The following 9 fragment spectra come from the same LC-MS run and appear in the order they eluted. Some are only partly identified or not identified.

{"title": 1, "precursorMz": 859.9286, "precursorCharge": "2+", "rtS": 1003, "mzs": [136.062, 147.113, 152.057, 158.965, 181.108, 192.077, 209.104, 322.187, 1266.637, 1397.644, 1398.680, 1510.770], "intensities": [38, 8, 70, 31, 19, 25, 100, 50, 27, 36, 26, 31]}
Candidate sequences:
#1 AHLMEIQVNGGTVAEK and a sodium ion in place of a proton (+21.982 Da), position not fixed by the fragments	low
Assignments:
209.104: b2
322.187: b3
1510.770: y14
1266.637: y12
181.108: a2
147.113: y1

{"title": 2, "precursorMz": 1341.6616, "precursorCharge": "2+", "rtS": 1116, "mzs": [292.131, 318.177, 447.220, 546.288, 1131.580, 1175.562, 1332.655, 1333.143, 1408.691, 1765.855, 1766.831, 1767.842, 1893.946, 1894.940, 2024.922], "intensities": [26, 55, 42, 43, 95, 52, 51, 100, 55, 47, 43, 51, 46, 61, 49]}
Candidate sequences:
#1 SGFEPASLKEEVGEEAIVELVENGK + a sodium ion in place of a proton (+21.982 Da) (site open)	low
Assignments:
1333.143: precursor-NH3 2+
1131.580: y21 2+
1894.940: y17 isotope
318.177: y3
1408.691: y13
1175.562: b11
1332.655: precursor-H2O 2+
1765.855: y16
1893.946: y17
546.288: y5
447.220: y4
292.131: b3

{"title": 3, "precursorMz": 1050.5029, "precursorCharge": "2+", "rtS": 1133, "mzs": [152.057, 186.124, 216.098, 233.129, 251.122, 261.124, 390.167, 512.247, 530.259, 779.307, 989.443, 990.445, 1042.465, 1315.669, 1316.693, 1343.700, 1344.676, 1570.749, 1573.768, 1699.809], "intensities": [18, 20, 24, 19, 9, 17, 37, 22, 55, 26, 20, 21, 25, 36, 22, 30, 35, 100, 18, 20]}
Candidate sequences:
#1 TNGKEPELLEPIPYEFMA + a sodium ion in place of a proton (+21.982 Da) (site open)	low
Assignments:
1570.749: y13
530.259: b5
1344.676: y11
779.307: y6
216.098: b2
512.247: b5-H2O
990.445: y8 isotope
1699.809: y14
989.443: y8
186.124: int. GK
233.129: int. PY-CO
261.124: int. PY

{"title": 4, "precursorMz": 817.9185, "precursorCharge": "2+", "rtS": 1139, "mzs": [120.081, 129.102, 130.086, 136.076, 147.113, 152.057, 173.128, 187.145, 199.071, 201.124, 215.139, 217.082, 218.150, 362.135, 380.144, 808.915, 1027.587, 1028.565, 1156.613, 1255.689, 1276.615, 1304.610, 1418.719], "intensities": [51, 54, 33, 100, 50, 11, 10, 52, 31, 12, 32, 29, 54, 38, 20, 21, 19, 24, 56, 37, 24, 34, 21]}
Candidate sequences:
#1 ESYVETELIFALAK and a sodium ion in place of a proton (+21.982 Da), position not fixed by the fragments	fairly high
Assignments:
136.076: imm(Y)
1156.613: y10
218.150: y2
129.102: y1-H2O
120.081: imm(F)
147.113: y1
362.135: b3-H2O
1255.689: y11
1304.610: b11
130.086: y1-NH3
199.071: b2-H2O
217.082: b2
1276.615: a11
808.915: precursor-H2O 2+
380.144: b3
1027.587: y9
201.124: y2-NH3

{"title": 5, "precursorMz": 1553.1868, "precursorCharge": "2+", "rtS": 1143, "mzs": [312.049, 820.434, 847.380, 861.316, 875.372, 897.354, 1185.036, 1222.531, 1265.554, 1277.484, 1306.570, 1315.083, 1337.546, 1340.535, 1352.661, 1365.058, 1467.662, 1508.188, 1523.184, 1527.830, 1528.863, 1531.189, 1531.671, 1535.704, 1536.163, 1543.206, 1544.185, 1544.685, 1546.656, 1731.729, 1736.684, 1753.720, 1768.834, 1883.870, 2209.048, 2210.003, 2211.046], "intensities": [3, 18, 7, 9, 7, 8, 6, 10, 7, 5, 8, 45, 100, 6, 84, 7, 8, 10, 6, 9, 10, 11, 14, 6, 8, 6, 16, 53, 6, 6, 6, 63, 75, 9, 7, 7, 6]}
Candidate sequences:
#1 FTLDC[+57.0215]THPVEDGIMDAANFEQFLQER + a sodium ion in place of a proton (+21.982 Da) (site open)	low
Assignments:
1337.546: b11
1352.661: y11
1768.834: y15
1753.720: b15
1544.685: precursor-NH3 2+
820.434: y6
1544.185: precursor-H2O 2+
1883.870: y16
897.354: b7

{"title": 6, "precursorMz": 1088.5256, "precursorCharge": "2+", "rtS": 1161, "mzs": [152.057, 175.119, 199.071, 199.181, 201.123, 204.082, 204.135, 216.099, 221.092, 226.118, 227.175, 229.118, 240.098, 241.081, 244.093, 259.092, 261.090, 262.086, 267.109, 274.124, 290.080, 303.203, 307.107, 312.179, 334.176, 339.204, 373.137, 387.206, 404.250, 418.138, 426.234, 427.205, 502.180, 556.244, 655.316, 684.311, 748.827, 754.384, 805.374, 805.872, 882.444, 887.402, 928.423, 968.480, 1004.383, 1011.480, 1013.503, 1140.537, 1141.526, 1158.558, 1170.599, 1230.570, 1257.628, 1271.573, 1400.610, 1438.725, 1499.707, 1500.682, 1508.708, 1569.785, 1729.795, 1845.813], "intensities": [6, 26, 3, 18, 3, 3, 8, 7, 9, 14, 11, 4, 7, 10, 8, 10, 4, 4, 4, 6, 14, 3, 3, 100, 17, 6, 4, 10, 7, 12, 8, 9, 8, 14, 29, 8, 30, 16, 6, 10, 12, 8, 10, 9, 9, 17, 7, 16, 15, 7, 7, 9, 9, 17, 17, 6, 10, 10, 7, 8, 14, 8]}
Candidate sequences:
#1 YGIIC[+57.0215]MEDLIHEIYTVGK + a sodium ion in place of a proton (+21.982 Da) (site open)	fairly high
Assignments:
748.827: b12 2+
334.176: b3
1729.795: y14
387.206: int. IIC[+57.0215]
928.423: b15-H2O 2+
805.872: b13 2+ isotope
1004.383: b8
221.092: b2
204.135: y2
684.311: b11 2+
404.250: y4
805.374: b13 2+
1438.725: y12
303.203: y3

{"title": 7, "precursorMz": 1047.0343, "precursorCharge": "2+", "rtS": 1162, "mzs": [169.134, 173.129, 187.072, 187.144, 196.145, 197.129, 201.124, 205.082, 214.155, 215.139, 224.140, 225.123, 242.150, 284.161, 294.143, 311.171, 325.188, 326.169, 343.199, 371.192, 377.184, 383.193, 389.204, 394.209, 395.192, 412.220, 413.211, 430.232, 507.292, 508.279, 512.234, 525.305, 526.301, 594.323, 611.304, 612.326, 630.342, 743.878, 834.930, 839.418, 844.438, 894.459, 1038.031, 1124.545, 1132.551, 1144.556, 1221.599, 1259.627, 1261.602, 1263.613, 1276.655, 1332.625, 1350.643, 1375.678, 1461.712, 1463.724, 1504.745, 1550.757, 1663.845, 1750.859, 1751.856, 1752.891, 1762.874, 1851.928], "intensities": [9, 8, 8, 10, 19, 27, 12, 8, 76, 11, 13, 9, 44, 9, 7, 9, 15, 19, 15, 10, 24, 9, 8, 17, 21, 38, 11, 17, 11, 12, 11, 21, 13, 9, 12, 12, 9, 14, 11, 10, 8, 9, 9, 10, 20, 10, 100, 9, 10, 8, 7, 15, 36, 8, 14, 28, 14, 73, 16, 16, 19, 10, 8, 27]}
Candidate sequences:
#1 QITSISIEPGVEVEVTIADA with a sodium ion in place of a proton (+21.982 Da) (unlocalised)	fairly high
Assignments:
1221.599: y12
214.155: a2
1550.757: y15
242.150: b2
412.220: b4-H2O
1350.643: y13
1463.724: y14
1851.928: y18
197.129: int. IT-H2O
525.305: b5-H2O
1751.856: y17 isotope
326.169: b3-NH3
430.232: b4
1750.859: y17
1663.845: y16
325.188: b3-H2O
1332.625: y13-H2O
343.199: b3
1504.745: b14
224.140: b2-H2O
201.124: int. SI
215.139: int. IT
187.144: int. IT-CO
839.418: y8
1124.545: y11
371.192: y4-H2O
630.342: b6
1038.031: precursor-H2O 2+
225.123: b2-NH3
383.193: int. EPGV
187.072: y2-H2O
389.204: y4
205.082: y2
173.129: int. SI-CO

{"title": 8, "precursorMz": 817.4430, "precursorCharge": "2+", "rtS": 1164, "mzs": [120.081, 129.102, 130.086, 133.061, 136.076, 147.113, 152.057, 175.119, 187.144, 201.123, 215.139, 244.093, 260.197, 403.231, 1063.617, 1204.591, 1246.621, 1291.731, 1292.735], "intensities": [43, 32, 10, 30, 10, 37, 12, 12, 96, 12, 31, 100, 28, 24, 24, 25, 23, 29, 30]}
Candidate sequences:
#1 DQVDIAVQELLQLK plus a sodium ion in place of a proton (+21.982 Da), site not determined	low
Assignments:
244.093: b2
147.113: y1
129.102: y1-H2O
1292.735: y11 isotope
1291.731: y11
260.197: y2
1063.617: y9
1246.621: b11
130.086: y1-NH3

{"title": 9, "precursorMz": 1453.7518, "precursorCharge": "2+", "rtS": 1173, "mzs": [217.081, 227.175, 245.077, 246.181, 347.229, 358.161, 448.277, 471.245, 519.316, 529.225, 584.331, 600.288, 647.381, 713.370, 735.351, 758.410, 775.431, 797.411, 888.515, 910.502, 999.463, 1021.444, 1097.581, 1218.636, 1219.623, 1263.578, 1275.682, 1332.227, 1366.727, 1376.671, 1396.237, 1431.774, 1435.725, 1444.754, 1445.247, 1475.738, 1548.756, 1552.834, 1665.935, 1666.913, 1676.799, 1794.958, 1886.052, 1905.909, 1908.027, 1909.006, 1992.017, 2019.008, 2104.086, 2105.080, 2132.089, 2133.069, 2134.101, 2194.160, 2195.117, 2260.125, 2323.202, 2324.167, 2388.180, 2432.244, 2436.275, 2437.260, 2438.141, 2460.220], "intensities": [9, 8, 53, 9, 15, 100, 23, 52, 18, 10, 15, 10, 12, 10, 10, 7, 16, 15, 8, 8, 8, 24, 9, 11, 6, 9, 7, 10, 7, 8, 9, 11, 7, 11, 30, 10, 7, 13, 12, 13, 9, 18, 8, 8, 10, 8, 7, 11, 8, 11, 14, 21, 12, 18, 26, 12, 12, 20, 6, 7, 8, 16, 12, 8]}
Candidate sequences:
#1 DELILEGNDIELVSNSAALIQQATTVK with a sodium ion in place of a proton (+21.982 Da); the site is not settled	fairly high
Assignments:
358.161: b3
245.077: b2
471.245: b4
1445.247: precursor-NH3 2+
448.277: y4
1794.958: y17
2194.160: y21
519.316: y5
2437.260: y23 isotope
775.431: y7
584.331: b5
347.229: y3
2132.089: b20
647.381: y6
2260.125: b21
2323.202: y22
2105.080: a20 isotope
1444.754: precursor-H2O 2+
1218.636: y23 2+
2019.008: b19
1431.774: y14
713.370: b6
1908.027: y18
1475.738: b13
217.081: a2
1676.799: b15
1263.578: b11
1097.581: y21 2+
246.181: y2
1396.237: y26 2+
1905.909: b18
888.515: y8
2436.275: y23
1376.671: b12
999.463: b9
227.175: int. LI
2104.086: a20
758.410: y7-NH3
2388.180: b22

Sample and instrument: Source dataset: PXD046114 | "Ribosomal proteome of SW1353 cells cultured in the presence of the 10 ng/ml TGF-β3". The sample under study is from Homo sapiens. The study asks whether prolonged TGF-beta stimulation changes ribosome composition in a chondrocytic cell line. SW1353 cells were cultured for 3 days with or without 10 ng/ml TGF-beta, ribosomes were isolated from cytoplasmic fractions over a sucrose cushion, and their proteome was compared by label-free LC-MS/MS (3 control and 3 treated samples). Cycloheximide-stalled cytoplasmic extracts; ribosomes pelleted through sucrose cushion; RapiGest, DTT/iodoacetamide, trypsin/Lys-C digestion; 500 ng on nano-LC (30 min gradient) with Q Exactive HF, data-dependent label-free quantification. Recorded for this sample: strain: SW1353; material: isolated ribosomes (cytoplasmic fraction); treatment: TGF-beta3; dose: 10 ng/ml; time: 3 days; medium: DMEM high glucose with 10% fetal calf serum; extract: sucrose cushion ribosome pellet. The enzyme used for digestion was trypsin. What were the spectra measured on? Q Exactive HF.